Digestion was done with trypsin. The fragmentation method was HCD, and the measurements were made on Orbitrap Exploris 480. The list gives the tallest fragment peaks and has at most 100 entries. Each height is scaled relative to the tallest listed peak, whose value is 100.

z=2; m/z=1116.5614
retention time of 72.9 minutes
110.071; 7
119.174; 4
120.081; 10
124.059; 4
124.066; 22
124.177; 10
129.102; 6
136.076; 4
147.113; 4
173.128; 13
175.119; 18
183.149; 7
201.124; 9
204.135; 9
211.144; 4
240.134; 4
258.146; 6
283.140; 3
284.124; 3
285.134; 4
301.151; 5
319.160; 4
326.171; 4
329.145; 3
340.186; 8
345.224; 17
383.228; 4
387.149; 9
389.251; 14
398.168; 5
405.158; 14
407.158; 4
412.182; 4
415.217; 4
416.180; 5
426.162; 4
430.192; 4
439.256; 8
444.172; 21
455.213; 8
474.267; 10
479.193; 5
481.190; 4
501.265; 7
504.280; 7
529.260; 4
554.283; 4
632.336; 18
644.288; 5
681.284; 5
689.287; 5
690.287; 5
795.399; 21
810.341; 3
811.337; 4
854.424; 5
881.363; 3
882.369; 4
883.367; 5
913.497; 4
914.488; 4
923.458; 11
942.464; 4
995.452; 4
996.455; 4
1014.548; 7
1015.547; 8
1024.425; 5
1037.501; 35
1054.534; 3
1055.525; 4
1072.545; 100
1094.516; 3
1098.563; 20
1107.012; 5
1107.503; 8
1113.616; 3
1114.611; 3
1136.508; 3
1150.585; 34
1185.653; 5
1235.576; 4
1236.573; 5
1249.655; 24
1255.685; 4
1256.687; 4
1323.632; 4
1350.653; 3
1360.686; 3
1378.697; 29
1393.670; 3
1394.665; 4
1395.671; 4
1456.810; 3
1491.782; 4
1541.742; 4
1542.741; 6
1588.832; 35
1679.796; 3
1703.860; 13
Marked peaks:
* 175.119 = y1 +R
* 389.251 = y3 +TL
* 504.280 = y4 +D
* 632.336 = y6 +GA
* 795.399 = y7 +Y
* 923.458 = y8 +Q
* 1037.501 = y9 +N
* 1150.585 = y10 +I
* 1249.655 = y11 +V
* 1378.697 = y12 +E
* 1491.782 = y13 +I
* 1588.832 = y14 +P
* 1703.860 = y15 +D
* 1072.545 = y20^2+
* 201.124 = b2 +SL
* 258.146 = b3 +G
* 1360.686 = y12-H2O
* 240.134 = b3-H2O
* 412.182 = b5-NH3
* 173.128 = a2
* 183.149 = internal PI-CO
* 211.144 = internal PI
* 326.171 = internal DPI
* 340.186 = internal PIE
* 407.158 = internal YGAD
* 439.256 = internal PIEV
* 455.213 = internal DPIE
* 136.076 = imm Y
Matches:
* SLGNGVDPIEVINQYGADTLR selected as M+1 [0.90]
Molecular formula: C96H155N27O34 | Calculated monoisotopic mass: 2230.1230 Da | Intensity explained: 52% | Measured neutral mass: 2231.108 Da (M+1 peak)